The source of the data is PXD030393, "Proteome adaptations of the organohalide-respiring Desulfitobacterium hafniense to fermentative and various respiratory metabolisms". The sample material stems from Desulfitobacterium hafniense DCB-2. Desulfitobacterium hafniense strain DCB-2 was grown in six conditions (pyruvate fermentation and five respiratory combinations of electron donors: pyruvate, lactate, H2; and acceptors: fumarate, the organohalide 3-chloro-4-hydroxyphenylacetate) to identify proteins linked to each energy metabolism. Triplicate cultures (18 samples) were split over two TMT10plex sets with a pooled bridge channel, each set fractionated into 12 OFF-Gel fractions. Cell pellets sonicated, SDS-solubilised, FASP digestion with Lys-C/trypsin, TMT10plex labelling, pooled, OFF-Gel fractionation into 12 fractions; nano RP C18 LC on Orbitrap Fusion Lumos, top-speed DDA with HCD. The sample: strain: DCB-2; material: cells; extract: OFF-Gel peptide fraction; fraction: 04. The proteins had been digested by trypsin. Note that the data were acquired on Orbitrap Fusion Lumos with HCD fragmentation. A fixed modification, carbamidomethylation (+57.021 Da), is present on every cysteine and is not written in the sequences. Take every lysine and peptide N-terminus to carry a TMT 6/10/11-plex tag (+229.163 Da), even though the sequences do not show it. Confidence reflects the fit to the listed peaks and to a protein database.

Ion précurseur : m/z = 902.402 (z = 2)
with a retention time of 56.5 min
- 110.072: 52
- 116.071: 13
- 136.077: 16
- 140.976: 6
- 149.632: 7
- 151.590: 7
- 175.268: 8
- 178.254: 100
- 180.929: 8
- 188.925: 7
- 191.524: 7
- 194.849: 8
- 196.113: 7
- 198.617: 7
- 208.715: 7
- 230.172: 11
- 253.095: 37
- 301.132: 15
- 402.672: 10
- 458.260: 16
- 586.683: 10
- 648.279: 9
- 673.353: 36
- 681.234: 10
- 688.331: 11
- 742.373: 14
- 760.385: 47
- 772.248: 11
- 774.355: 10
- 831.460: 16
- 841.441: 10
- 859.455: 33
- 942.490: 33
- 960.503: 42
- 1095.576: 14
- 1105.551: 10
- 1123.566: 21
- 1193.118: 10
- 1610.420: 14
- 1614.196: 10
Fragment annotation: imm H = 110.072, b6 = 760.385, b8 = 960.503, internal-HD = 253.095, b5 = 673.353, b7 = 859.455, b8-H2O = 942.490, b9 = 1123.566, imm Y = 136.077, b3 = 458.260, a7 = 831.460, internal-YH = 301.132, b6-H2O = 742.373, a9 = 1095.576, b11²⁺ = 688.331, tag ion = 230.172, b9-H2O = 1105.551, y5 = 681.234, b7-H2O = 841.441
Best candidate: GGNSQSVTYHDSCY (99%)
Elemental formula: C72[13C]4H111N20[15N]O28S | Theoretical neutral mass: 1802.7733 Da | Intensity explained: 62% | Cleavages seen: 7 of 13 | Specificity: one end was not made by the enzyme